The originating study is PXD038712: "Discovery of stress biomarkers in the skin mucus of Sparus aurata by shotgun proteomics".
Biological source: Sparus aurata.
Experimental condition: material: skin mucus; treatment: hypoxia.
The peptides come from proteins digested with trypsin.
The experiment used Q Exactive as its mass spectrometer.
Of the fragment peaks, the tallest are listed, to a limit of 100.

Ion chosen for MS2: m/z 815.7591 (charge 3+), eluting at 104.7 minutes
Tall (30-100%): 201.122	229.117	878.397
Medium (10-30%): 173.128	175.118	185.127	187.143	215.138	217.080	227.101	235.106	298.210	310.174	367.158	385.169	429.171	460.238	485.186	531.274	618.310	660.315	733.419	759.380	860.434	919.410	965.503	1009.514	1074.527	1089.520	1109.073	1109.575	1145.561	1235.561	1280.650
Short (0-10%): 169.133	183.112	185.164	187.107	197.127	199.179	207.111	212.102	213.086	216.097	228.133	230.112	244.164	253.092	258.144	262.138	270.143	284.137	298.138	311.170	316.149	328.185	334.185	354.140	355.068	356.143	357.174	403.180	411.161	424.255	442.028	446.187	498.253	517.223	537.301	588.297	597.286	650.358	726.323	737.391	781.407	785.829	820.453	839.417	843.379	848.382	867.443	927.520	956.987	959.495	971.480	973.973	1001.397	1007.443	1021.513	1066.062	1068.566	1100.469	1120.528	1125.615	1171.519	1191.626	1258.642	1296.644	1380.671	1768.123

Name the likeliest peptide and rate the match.
DISSLPVHTSKPDFTSPVNLYK
Estimated confidence: firm, 99%
Runners-up: none

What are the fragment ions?
a2 = 201.12 | b2 = 229.12 | b3-H2O = 298.14 | y2 = 310.17 | int. PVN = 311.17 | b3 = 316.15 | int. PVH = 334.19 | b4-H2O = 385.17 | b4 = 403.18 | int. PVNL = 424.26 | b5-H2O = 498.25 | y4 = 537.30 | int. PVHTSK = 650.36 | y6 = 733.42 | y7 = 820.45 | y15++ = 867.44 | y17-NH3++ = 956.99 | y17++ = 965.50 | y9 = 1068.57 | y20++ = 1109.07 | y20++ M+1 = 1109.58 | y11 = 1280.65